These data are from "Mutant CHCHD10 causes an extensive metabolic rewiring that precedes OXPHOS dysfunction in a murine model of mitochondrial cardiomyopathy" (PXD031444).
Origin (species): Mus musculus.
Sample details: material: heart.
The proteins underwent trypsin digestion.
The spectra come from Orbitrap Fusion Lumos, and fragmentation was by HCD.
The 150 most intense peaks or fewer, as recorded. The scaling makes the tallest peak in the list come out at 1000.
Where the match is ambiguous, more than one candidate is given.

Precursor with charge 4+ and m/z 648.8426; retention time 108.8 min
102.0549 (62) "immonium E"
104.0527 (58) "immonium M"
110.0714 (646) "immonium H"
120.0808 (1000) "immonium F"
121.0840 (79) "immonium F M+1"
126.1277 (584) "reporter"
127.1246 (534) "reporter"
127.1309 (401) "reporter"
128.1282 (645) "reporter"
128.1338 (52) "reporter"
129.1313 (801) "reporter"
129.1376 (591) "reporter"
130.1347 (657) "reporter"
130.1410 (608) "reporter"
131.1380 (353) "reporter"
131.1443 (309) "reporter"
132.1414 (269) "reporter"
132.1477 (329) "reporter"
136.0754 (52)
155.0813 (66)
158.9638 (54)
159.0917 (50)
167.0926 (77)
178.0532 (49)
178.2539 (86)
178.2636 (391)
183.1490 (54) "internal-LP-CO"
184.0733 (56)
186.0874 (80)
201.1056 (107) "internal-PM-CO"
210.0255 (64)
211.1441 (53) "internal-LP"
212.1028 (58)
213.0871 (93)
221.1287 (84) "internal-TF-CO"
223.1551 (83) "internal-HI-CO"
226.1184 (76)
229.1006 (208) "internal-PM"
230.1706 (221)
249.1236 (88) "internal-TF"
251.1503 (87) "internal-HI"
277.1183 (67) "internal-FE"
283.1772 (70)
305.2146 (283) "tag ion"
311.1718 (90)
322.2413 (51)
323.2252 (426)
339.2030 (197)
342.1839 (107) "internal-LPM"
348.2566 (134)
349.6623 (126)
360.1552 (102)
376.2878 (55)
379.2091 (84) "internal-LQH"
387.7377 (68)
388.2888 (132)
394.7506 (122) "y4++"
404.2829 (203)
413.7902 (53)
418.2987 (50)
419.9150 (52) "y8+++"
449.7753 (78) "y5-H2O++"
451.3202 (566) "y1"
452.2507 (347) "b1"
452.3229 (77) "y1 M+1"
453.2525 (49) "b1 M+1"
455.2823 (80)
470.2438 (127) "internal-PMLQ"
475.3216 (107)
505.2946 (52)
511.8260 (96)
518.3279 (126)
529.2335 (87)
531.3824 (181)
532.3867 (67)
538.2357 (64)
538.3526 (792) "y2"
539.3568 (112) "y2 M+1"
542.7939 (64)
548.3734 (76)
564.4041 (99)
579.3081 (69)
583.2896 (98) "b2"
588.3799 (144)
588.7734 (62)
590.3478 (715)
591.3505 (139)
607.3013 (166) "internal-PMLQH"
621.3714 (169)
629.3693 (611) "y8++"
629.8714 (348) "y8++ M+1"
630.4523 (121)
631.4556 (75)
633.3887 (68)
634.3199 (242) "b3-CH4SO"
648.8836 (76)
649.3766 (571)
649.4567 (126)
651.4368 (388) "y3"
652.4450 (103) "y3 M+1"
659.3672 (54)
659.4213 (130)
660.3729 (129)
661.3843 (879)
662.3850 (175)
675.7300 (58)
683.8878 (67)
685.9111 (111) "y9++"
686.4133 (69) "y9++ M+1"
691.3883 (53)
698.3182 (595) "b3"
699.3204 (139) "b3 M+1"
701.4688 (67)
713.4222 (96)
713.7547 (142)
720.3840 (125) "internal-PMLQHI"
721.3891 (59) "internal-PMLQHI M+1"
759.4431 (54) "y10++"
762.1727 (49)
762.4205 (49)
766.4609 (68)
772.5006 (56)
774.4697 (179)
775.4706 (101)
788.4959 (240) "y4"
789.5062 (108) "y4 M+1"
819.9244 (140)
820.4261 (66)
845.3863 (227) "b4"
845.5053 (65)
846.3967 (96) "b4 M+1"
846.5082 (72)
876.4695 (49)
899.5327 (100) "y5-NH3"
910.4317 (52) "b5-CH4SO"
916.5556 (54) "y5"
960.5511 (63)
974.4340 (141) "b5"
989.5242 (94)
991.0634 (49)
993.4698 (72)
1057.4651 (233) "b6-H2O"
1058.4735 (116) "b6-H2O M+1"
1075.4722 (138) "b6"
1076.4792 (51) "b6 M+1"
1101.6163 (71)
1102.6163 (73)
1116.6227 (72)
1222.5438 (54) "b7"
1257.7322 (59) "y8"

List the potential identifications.
[+304.2071]-M[+15.9949]MDFETFLPMLQHISK[+304.2071] (95%)

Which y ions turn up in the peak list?
y1, y2, y3, y4, y5, y8, y9 and y10.

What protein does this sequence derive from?
Myosin light chain 3 (Myl3, P09542), residues 117 to 132.

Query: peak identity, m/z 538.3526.
Ion: y2. m/z: 538.3526. Corresponds to the last 2 residues (SK), charge 1+.